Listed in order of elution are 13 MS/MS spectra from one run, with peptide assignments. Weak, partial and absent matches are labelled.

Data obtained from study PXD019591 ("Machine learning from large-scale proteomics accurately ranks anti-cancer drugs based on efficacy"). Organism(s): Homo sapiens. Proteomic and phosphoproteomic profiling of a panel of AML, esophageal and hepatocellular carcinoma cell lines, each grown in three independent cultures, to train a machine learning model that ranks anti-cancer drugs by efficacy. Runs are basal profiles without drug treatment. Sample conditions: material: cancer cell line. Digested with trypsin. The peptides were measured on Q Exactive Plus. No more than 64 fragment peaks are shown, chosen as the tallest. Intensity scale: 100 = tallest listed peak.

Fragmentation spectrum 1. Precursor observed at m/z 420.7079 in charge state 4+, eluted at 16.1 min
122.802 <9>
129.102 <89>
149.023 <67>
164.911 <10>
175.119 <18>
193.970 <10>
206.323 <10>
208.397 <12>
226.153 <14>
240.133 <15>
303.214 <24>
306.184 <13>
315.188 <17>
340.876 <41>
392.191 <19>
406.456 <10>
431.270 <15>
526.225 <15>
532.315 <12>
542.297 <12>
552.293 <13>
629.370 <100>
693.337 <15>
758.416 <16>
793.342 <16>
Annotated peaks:
y1 175.12
y2 303.21
y6-H2O++ 306.18
y6++ 315.19
y5 532.32
y6 629.37
Proposed peptides:
1) VLTANSNPSS(ph)PSAAKR - speculative, 35%
2) VLTANS(ph)NPSSPSAAKR - speculative, 25%
3) VLTANSNPS(ph)SPSAAKR - speculative, 15%
4) VLT(ph)ANSNPSSPSAAKR - speculative, 15%
Protein's organism: Homo sapiens
Neutral mass: 1678.802 Da

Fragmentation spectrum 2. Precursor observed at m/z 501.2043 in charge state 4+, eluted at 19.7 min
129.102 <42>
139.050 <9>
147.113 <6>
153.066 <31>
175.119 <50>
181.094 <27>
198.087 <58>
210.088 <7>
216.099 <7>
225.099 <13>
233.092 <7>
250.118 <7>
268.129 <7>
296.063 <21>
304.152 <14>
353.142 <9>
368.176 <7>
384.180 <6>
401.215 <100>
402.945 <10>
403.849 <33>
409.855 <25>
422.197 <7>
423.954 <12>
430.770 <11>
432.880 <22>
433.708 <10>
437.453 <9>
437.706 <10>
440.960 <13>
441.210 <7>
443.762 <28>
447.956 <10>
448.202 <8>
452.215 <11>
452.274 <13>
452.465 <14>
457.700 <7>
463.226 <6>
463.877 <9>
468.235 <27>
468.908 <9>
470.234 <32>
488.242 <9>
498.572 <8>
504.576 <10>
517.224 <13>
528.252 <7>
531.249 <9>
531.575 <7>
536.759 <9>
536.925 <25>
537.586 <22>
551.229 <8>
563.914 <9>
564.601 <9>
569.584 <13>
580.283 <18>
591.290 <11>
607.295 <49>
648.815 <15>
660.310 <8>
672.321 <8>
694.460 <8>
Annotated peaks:
y1 175.12
b2-H3PO4 198.09
internal SQ 216.10
internal HS 225.10
b2 296.06
y5-H3PO4++ 304.15
y5++ 353.14
y6-H3PO4++ 368.18
y3 401.22
y8-H3PO4++ 468.24
y4-H3PO4 470.23
y8++ 517.22
y9-H3PO4++ 536.76
y14+++ 569.58
y10-H3PO4++ 580.28
y5-H3PO4 607.30
y11-H3PO4++ 648.82
Proposed peptides:
1) NT(ph)PSQHSHSIQHS(ph)PER - fair, 75%
2) NTPS(ph)QHSHSIQHS(ph)PER - speculative, 20%
Protein's organism: Homo sapiens
Neutral mass: 2000.788 Da

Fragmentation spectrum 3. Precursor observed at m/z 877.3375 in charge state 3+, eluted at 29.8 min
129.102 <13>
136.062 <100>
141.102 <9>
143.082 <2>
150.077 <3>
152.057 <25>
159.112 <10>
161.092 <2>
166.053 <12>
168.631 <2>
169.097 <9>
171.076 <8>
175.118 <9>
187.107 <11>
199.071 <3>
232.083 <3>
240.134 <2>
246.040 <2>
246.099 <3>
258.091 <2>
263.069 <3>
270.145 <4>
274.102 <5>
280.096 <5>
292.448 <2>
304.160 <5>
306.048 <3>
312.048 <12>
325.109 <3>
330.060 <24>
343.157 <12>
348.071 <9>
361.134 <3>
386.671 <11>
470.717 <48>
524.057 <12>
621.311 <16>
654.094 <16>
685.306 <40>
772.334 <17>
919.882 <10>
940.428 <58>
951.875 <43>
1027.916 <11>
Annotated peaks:
a2 159.11
b2-H2O 169.10
y1 175.12
b2 187.11
internal PC(cam) 258.09
b3-H2O 270.15
internal TGD 274.10
y2 304.16
y5++ 343.16
internal STGD 361.13
y6++ 386.67
y8++ 470.72
y5-CH4SO 621.31
y5 685.31
y6 772.33
y17-CH4SO++ 919.88
y8 940.43
y17++ 951.88
Proposed peptides:
1) VSTGDTS(ph)PC(cam)GTEEDSSPASPM(ox)HER - fair, 65%
2) VSTGDT(ph)SPC(cam)GTEEDSSPASPM(ox)HER - speculative, 10%
3) VST(ph)GDTSPC(cam)GTEEDSSPASPM(ox)HER - speculative, 5%
Neutral mass: 2628.991 Da

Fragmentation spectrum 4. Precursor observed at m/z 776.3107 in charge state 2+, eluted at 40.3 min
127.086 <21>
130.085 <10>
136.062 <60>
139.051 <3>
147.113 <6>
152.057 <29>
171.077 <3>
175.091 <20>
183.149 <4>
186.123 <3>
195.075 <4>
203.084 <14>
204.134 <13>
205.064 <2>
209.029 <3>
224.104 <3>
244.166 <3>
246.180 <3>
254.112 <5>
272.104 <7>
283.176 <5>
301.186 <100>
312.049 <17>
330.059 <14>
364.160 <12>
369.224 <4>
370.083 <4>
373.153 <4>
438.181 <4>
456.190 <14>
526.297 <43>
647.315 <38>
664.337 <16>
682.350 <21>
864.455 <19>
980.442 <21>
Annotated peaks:
y1-NH3 130.09
y1 147.11
a2 175.09
y2-H2O 186.12
b2 203.08
y2 204.13
b3-H3PO4 272.10
y3-H2O 283.18
y3 301.19
b3 370.08
b4-H3PO4 373.15
y5 526.30
y7-H3PO4 682.35
y9 980.44
Proposed peptides:
1) AMS(ph)TTSISS(ph)PQPGK - fair, 75%
2) AMS(ph)TTSIS(ph)SPQPGK - speculative, 15%
Protein's organism: Homo sapiens
Neutral mass: 1550.607 Da

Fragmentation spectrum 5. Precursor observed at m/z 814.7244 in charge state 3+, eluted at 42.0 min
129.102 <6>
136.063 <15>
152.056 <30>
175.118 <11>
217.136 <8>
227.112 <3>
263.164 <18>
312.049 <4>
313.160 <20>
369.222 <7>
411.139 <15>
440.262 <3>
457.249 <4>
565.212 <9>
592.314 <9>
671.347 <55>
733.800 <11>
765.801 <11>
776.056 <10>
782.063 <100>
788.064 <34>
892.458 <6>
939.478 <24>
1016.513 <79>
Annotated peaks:
y1 175.12
b2-NH3 227.11
y4++ 263.16
b3-H3PO4 313.16
y3 369.22
b3 411.14
b5 565.21
y10++ 592.31
y12++ 671.35
precursor-H3PO4+++ 782.06
y17++ 939.48
y19++ 1016.51
Proposed peptides:
1) SRS(ph)PGPPQVDGTPTMSLERPPR - good, 90%
Precursor mass error: -0.4 ppm
Protein's organism: Homo sapiens
Neutral mass: 2441.151 Da

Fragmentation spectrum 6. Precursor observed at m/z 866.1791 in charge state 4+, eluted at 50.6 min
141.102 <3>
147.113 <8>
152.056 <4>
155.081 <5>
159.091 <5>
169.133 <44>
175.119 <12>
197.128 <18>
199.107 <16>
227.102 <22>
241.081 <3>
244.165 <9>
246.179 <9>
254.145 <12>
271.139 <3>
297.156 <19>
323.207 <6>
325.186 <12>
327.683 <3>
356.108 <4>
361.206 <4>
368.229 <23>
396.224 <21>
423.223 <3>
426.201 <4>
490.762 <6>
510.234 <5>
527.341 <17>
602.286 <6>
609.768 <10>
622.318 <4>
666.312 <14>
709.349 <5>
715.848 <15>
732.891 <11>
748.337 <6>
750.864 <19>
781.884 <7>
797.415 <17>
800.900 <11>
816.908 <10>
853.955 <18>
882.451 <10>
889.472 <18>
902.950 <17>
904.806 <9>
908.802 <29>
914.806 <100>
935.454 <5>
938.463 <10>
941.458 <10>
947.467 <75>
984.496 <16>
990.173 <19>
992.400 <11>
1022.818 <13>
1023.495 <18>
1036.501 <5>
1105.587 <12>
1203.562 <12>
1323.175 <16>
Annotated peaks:
y1 175.12
b4 297.16
internal PPK 323.21
internal GAPV 325.19
a5 368.23
b5 396.22
internal PVPE 423.22
y4 527.34
b7 622.32
internal PPKEEQ 709.35
y14-H3PO4++ 732.89
y14++ 781.88
y15-H3PO4++ 797.42
y16-H3PO4++ 853.96
y17-H3PO4++ 889.47
y16++ 902.95
y17++ 938.46
y25+++ 947.47
y24-H3PO4++ 1323.18
Proposed peptides:
1) AGAPVPEPPKEEQQQALEQFAAAAAHST(ph)PVRR - fair, 65%
2) AGAPVPEPPKEEQQQALEQFAAAAAHS(ph)TPVRR - speculative, 25%
Protein's organism: Homo sapiens
Neutral mass: 3460.687 Da

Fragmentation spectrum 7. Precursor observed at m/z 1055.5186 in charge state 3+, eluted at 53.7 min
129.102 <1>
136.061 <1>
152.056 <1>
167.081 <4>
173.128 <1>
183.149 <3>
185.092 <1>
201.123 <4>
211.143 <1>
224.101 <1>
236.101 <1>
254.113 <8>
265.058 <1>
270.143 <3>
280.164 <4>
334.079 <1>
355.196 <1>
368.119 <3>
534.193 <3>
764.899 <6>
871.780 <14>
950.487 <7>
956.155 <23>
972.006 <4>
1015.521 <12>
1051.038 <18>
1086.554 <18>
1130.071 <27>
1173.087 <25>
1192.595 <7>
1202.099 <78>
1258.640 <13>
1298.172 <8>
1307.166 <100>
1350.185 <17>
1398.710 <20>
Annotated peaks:
internal PS-H2O 167.08
a2 173.13
internal PL-CO 183.15
internal PS 185.09
b2 201.12
internal PL 211.14
internal S(ph)P 265.06
b3-H3PO4 270.14
internal SPLG 355.20
b3 368.12
b5-H2O 534.19
y14++ 764.90
y18++ 972.01
y19++ 1015.52
y20++ 1051.04
y21++ 1086.55
y22++ 1130.07
y24++ 1202.10
y25++ 1258.64
y26-H2O++ 1298.17
y26++ 1307.17
Proposed peptides:
1) SLS(ph)PSPLGSSAASTALERPSFLSQTGHGVSR - good, 85%
Precursor mass error: +1.3 ppm
Protein's organism: Homo sapiens
Neutral mass: 3163.534 Da

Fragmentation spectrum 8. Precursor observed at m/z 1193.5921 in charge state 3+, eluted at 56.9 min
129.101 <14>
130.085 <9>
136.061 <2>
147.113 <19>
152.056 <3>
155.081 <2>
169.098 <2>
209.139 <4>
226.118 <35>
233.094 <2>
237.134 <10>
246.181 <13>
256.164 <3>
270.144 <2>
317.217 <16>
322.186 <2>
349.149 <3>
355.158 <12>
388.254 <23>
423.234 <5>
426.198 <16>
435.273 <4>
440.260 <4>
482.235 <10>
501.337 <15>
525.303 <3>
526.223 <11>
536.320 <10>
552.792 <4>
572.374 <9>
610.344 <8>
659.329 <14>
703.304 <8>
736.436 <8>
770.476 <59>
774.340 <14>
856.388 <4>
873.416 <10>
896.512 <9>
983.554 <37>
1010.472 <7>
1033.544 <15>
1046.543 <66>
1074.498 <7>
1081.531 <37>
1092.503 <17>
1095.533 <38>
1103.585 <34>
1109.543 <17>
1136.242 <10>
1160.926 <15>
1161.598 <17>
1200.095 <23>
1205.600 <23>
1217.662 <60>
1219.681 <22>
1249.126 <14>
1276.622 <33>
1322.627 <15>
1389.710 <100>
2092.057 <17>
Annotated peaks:
y1-H2O 129.10
y1-NH3 130.09
y1 147.11
internal VH-CO 209.14
internal PQ 226.12
internal VH 237.13
y2 246.18
internal ALA 256.16
internal PTA 270.14
y3 317.22
internal HIA 322.19
internal AYN 349.15
internal PQE 355.16
y4 388.25
internal THIA 423.23
internal PQEA 426.20
internal HIAI 435.27
internal PQQQ 482.24
y5 501.34
internal PTALAA 525.30
b5 526.22
y6 572.37
y13-H3PO4++ 610.34
y13++ 659.33
internal PQEAYN 703.30
y8 770.48
y10-H3PO4 896.51
y11-H3PO4 983.55
y21-H3PO4++ 1046.54
b10-H2O 1074.50
y11 1081.53
b10 1092.50
y21++ 1095.53
y32+++ 1136.24
precursor-H3PO4+++ 1160.93
b22++ 1200.10
b11 1205.60
y13-H3PO4 1219.68
b12 1276.62
b13 1389.71
y21-H3PO4 2092.06
Proposed peptides:
1) GDPQQQSITHIAIPQEAYNAVHVSGS(ph)PTALAAVK - good, 90%
Precursor mass error: -0.6 ppm
Protein's organism: Homo sapiens
Neutral mass: 3577.754 Da

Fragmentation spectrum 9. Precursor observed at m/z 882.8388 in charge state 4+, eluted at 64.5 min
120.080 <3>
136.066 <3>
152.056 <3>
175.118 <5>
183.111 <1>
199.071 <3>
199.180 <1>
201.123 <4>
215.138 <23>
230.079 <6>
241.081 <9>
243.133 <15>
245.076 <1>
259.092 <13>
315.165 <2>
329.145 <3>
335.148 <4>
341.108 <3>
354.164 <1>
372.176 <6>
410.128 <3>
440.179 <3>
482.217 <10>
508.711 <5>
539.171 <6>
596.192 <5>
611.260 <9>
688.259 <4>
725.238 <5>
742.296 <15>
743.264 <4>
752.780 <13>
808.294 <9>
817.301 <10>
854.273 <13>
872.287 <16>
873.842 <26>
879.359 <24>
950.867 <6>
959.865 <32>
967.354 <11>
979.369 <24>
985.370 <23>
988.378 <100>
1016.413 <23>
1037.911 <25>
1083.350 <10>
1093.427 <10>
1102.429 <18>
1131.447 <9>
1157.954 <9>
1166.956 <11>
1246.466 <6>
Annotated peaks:
imm(F) 120.08
y1 175.12
internal EI-CO 215.14
internal EE-H2O 241.08
internal EI 243.13
b2 245.08
internal EE 259.09
internal VGGD 329.15
y2 335.15
b3-H2O 341.11
internal EEI-H2O 354.16
internal EEI 372.18
y6++ 440.18
y3 482.22
y7++ 508.71
y4 611.26
y10++ 688.26
y5 742.30
y11++ 752.78
y12-H2O++ 808.29
y12++ 817.30
b8-H3PO4 872.29
y13++ 873.84
y6 879.36
y15-H2O++ 950.87
y15++ 959.87
y16-H2O++ 979.37
b9-H3PO4 985.37
y16++ 988.38
y7 1016.41
y17++ 1037.91
b9 1083.35
y18-H2O++ 1093.43
y18++ 1102.43
y8 1131.45
y19-H2O++ 1157.95
y19++ 1166.96
y9 1246.47
Proposed peptides:
1) EDNS(ph)EGEEILEEVGGDLEEEDDHHMEFC(cam)R - firm, 99%
Precursor mass error: -0.8 ppm
Protein's organism: Homo sapiens
Neutral mass: 3527.326 Da

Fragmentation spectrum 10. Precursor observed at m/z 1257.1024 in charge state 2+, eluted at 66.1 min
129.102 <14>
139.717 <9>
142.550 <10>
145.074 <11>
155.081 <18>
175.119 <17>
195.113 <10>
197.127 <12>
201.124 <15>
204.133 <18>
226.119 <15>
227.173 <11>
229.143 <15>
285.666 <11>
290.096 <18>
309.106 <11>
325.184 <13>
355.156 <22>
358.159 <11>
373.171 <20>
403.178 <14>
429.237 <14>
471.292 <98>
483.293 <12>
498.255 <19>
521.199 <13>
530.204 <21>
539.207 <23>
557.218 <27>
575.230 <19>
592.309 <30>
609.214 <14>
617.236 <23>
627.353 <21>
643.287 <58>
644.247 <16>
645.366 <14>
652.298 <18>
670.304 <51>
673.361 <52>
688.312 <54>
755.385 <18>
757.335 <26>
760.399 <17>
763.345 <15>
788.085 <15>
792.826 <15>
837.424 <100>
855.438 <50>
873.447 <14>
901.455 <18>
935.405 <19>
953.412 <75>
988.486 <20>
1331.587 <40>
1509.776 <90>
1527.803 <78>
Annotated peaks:
y1-H2O 129.10
y2 204.13
internal DSS 290.10
internal PGLG 325.18
b4-H2O 355.16
b4 373.17
internal SSDL 403.18
y5 471.29
b6-H2O 557.22
b6 575.23
b7-H2O 670.30
b7 688.31
y9-H3PO4 855.44
y9-H2O 935.41
y9 953.41
y17-H3PO4 1527.80
Proposed peptides:
1) LGDSSDLLSPGGPGPPLPMSS(ph)PGLGK - fair, 80%
2) LGDSSDLLSPGGPGPPLPMS(ph)SPGLGK - speculative, 10%
Protein's organism: Homo sapiens
Neutral mass: 2512.190 Da

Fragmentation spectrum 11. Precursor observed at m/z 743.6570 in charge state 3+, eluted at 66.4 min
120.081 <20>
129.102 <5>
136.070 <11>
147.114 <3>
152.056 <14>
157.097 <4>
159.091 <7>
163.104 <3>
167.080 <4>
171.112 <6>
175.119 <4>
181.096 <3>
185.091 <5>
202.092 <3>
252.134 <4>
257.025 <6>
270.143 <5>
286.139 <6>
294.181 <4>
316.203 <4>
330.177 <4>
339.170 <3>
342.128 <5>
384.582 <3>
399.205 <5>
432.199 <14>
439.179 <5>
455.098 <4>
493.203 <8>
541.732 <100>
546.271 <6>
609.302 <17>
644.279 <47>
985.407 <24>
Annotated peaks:
imm(F) 120.08
internal PS-CO 157.10
internal PS-H2O 167.08
y1 175.12
internal PS 185.09
b3-H2O 270.14
internal PED 342.13
y3 432.20
internal PPED 439.18
y8++ 493.20
y9++ 541.73
y5 644.28
y8 985.41
Proposed peptides:
1) LSSLFFST(ph)PSPPEDPDC(cam)PR - tentative, 40%
2) LSSLFFSTPS(ph)PPEDPDC(cam)PR - speculative, 20%
3) LSSLFFS(ph)TPSPPEDPDC(cam)PR - speculative, 15%
4) LSS(ph)LFFSTPSPPEDPDC(cam)PR - speculative, 5%
Neutral mass: 2227.949 Da

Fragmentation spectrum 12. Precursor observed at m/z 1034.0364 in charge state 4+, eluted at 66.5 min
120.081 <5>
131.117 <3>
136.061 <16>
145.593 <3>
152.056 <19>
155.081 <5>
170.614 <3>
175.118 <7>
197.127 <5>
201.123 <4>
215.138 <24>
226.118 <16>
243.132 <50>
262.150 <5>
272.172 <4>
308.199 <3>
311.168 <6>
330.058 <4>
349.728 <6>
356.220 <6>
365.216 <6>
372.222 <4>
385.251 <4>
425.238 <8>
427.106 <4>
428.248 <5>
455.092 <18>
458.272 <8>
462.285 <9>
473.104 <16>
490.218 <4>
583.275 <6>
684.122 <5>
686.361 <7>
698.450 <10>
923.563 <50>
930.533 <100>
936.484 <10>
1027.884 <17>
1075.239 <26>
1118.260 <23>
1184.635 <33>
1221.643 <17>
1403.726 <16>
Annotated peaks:
internal PG 155.08
y1 175.12
internal SL 201.12
a2 215.14
internal PGA 226.12
b2 243.13
y6++ 349.73
b3 356.22
y7++ 385.25
y9++ 462.29
y6 698.45
y9 923.56
y18++ 930.53
y26+++ 936.48
Proposed peptides:
1) LELQSLEAAEIEPEAQAQRS(ph)PRPTGSDLLPGAPILSLR - tentative, 50%
2) LELQS(ph)LEAAEIEPEAQAQRSPRPTGSDLLPGAPILSLR - speculative, 5%
Neutral mass: 4132.116 Da

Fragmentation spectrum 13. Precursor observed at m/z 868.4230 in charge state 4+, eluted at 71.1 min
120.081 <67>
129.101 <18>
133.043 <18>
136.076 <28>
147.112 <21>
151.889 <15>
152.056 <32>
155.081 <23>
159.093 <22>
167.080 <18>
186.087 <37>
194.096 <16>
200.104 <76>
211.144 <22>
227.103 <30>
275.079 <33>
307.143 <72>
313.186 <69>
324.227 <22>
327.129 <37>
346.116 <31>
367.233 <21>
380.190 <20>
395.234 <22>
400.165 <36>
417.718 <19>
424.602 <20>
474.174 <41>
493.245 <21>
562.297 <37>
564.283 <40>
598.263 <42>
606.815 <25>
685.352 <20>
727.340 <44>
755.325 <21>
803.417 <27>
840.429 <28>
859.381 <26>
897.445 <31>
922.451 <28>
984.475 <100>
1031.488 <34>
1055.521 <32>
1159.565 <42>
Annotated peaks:
y1-H2O 129.10
imm(C(cam)) 133.04
imm(Y) 136.08
y1 147.11
y2 307.14
internal LPL 324.23
internal PND 327.13
internal PGPQ 380.19
y4 493.25
y5 564.28
b5 598.26
b13-H3PO4++ 685.35
y6 727.34
y7 840.43
y8 897.45
y9 984.48
y10 1055.52
b11-H3PO4 1159.57
Proposed peptides:
1) M(ox)HLAEPGPQS(ph)LPLLLGPEPNDLASGLYASVC(cam)K - good, 90%
Precursor mass error: -1.0 ppm
Protein's organism: Homo sapiens
Neutral mass: 3469.663 Da